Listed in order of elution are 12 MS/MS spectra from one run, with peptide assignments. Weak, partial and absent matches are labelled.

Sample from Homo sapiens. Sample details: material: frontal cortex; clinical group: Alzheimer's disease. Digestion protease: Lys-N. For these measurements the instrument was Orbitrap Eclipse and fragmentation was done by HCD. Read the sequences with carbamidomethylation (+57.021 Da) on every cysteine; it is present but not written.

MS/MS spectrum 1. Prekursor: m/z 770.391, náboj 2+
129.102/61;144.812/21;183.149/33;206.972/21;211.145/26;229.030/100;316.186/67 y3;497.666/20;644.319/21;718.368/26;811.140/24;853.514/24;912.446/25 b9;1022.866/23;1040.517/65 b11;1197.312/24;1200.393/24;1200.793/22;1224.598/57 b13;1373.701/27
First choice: KKPGNNEGSGAPSPLS (low, 60%)

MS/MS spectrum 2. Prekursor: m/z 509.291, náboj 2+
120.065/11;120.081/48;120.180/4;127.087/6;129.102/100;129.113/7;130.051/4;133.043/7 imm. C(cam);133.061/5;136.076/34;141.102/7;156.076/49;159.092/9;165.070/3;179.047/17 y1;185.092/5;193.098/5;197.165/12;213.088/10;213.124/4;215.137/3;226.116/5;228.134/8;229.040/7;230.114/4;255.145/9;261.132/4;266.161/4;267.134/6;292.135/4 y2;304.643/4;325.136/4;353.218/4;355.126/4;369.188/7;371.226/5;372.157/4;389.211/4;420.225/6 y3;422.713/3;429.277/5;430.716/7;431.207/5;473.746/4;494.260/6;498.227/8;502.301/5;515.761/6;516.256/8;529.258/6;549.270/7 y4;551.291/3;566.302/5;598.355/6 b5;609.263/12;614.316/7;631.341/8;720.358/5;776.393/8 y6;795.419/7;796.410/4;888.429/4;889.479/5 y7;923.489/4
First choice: KLNIEKLC (high, 90%)
Monoisotopic mass: 1016.5689 Da
Protein's organism: Homo sapiens

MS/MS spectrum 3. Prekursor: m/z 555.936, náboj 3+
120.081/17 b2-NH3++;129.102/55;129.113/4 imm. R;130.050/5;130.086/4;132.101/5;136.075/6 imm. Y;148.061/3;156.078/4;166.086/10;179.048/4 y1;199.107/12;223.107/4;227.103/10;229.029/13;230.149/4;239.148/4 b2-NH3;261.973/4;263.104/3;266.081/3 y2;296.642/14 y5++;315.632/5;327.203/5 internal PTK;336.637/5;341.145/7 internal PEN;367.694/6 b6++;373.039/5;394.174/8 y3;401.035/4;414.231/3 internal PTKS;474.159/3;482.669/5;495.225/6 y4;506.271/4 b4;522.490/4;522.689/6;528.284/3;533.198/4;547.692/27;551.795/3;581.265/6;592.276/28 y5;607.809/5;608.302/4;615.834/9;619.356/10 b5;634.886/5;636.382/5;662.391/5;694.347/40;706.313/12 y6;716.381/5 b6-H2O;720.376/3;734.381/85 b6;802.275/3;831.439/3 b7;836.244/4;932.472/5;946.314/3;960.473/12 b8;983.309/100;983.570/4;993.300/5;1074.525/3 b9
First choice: VRYSLDPENPTKSC (very high, 99%)
Monoisotopic mass: 1664.7828 Da
Protein's organism: Homo sapiens

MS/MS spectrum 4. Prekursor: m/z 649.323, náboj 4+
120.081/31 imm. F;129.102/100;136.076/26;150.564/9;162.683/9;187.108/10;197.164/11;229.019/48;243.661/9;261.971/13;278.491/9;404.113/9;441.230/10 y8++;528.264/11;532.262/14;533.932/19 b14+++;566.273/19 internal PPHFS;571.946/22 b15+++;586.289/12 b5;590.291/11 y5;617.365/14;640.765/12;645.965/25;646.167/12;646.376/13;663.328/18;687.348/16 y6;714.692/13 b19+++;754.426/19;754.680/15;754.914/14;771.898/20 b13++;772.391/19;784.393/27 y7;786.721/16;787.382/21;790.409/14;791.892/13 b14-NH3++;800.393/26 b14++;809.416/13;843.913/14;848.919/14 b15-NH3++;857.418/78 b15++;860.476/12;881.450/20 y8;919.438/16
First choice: KEGDRVEIRCLADGNPPPHFSIS (high, 90%)
Monoisotopic mass: 2593.2707 Da
Protein's organism: Homo sapiens

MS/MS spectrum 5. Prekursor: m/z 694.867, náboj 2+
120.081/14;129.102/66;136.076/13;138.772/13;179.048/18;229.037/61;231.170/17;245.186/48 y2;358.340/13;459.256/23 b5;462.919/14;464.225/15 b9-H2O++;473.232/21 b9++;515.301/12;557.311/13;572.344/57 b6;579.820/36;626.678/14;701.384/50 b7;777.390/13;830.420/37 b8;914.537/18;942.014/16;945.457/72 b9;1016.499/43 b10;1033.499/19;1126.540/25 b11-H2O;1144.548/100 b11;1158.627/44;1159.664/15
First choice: KSTAALEEDAQIL (very high, 99%)
Monoisotopic mass: 1387.7195 Da

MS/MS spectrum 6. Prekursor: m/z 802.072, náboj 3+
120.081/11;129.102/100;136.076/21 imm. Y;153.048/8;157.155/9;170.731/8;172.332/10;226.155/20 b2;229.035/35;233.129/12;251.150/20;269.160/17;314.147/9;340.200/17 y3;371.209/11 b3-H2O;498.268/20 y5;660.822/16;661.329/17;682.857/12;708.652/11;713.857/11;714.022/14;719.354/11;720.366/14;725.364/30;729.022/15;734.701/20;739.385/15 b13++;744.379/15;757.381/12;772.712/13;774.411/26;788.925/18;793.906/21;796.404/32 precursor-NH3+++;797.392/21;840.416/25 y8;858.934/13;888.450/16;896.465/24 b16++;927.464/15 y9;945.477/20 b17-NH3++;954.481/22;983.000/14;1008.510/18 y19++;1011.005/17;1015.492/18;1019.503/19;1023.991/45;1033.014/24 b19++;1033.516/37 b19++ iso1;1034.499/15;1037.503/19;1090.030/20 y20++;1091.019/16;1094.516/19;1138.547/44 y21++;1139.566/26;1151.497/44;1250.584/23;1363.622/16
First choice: KPYSSGGPRVWYVSNIDGTHIA (high, 90%)
Monoisotopic mass: 2403.1971 Da
Protein's organism: Homo sapiens

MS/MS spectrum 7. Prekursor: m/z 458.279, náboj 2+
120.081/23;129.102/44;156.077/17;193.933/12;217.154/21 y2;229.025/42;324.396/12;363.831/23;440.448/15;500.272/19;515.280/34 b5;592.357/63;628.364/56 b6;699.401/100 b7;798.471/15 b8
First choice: KADSLLAVV (very high, 99%)
Monoisotopic mass: 914.5437 Da

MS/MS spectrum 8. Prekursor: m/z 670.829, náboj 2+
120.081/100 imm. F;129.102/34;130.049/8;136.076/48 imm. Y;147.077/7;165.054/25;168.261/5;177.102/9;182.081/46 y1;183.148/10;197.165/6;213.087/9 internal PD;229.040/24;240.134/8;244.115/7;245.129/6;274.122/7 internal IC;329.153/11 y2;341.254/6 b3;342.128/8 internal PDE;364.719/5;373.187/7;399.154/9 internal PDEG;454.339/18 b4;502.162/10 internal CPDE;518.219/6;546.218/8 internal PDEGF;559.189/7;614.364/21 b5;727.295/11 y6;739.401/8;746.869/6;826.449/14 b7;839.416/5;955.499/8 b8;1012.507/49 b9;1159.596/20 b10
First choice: KLVICPDEGFY (very high, 99%)
Monoisotopic mass: 1339.6482 Da
Protein's organism: Homo sapiens

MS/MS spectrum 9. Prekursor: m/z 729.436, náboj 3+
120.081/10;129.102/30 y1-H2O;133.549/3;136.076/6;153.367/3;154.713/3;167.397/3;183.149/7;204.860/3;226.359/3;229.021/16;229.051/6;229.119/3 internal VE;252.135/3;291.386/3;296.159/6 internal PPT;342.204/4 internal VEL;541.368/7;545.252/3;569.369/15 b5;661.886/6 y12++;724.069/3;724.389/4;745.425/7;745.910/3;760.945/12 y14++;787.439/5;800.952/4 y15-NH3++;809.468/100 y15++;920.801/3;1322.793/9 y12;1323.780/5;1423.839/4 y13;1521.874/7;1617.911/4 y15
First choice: KVELVPPTPAEIPRAIQSLK (low, 60%)

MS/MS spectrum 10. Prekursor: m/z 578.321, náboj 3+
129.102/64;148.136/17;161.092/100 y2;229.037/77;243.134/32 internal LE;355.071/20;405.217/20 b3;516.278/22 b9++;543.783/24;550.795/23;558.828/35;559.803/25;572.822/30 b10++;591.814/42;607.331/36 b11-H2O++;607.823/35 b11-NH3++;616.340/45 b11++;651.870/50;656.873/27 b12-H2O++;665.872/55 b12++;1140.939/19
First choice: KEFGDKVNLLSVLEAA (high, 90%)
Monoisotopic mass: 1731.9407 Da
Protein's organism: Homo sapiens

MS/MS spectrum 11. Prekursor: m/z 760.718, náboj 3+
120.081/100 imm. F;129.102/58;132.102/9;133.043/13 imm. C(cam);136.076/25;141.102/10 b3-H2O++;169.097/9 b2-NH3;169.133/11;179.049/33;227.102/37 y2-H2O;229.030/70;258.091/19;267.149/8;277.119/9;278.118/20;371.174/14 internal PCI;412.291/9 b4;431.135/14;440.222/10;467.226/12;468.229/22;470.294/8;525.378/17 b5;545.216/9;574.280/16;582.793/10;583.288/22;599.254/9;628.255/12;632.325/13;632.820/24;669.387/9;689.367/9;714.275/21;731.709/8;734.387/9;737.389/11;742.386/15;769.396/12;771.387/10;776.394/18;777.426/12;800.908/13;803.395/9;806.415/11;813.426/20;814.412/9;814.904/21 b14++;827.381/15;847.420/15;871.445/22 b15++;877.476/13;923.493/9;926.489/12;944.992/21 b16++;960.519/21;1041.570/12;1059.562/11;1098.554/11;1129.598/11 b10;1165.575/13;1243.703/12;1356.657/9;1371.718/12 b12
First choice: KGLLLSCIEDKNPCIFFEP (high, 90%)
Monoisotopic mass: 2279.1330 Da
Protein's organism: Homo sapiens

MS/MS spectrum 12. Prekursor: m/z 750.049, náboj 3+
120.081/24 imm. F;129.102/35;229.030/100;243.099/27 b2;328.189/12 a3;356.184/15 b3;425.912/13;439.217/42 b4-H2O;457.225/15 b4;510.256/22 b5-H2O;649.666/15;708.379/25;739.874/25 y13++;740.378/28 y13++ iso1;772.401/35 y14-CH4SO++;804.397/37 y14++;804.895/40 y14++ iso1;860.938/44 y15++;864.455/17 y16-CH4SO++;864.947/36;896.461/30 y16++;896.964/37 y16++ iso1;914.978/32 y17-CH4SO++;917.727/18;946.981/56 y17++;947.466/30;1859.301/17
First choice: [Acetyl]-AELTALESLIEM[Oxidation]GFPRGRAE (high, 90%)
Monoisotopic mass: 2247.1205 Da
Protein's organism: Homo sapiens